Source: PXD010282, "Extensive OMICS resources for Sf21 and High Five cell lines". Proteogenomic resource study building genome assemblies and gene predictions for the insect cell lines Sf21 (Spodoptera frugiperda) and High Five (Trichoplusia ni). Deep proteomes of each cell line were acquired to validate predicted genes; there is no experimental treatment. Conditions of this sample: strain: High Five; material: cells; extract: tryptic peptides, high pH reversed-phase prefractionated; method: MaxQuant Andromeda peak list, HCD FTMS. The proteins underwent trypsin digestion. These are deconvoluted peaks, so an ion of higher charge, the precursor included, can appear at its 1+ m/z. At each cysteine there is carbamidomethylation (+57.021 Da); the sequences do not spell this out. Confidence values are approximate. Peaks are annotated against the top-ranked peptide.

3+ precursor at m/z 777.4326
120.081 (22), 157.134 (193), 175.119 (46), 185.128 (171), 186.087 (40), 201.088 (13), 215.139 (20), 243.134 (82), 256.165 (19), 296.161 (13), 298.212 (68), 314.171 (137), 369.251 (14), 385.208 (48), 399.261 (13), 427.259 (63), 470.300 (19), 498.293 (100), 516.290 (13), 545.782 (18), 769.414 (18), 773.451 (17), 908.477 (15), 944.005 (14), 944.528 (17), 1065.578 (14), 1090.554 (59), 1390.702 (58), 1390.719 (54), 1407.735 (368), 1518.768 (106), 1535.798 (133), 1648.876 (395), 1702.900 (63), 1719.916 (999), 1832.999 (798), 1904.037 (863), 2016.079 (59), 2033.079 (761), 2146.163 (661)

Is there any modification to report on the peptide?
Nope.

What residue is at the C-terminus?
R = arginine.

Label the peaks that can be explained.
1719.916 = y(15) | 1904.037 = y(17) | 1832.999 = y(16) | 2033.079 = y(18) | 2146.163 = y(19) | 1648.876 = y(14) | 1407.735 = y(12) | 157.134 = a(2) | 185.128 = b(2) | 314.171 = int. LEA | 1535.798 = y(13) | 1518.768 = y(13)-NH3 | 498.293 = b(5) | 243.134 = int. LE | 298.212 = b(3) | 1702.900 = y(15)-NH3 | 427.259 = b(4) | 1390.702 = y(12)-NH3 | 385.208 = int. EAIA | 175.119 = y(1) | 215.139 = int. LE-CO | 470.300 = a(5) | 256.165 = int. AIA | 773.451 = y(7) | 944.005 = y(17)-NH3(2+) | 369.251 = int. AIAL | 201.088 = int. EA | 399.261 = a(4) | 296.161 = int. LEA-H2O

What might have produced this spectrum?
AILEAIALQPHERDEIIATAR
Assignment confidence: 99%
Lower-ranked matches: nothing close

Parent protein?
GDP-Man:Man(3)GlcNAc(2)-PP-Dol alpha-1,2-mannosyltransferase (LOC113500338, A0A7E5W9L7, Trichoplusia ni), residues 445 to 465.

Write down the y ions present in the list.
y1, y7, y12, y13, y14, y15, y16, y17, y18 and y19.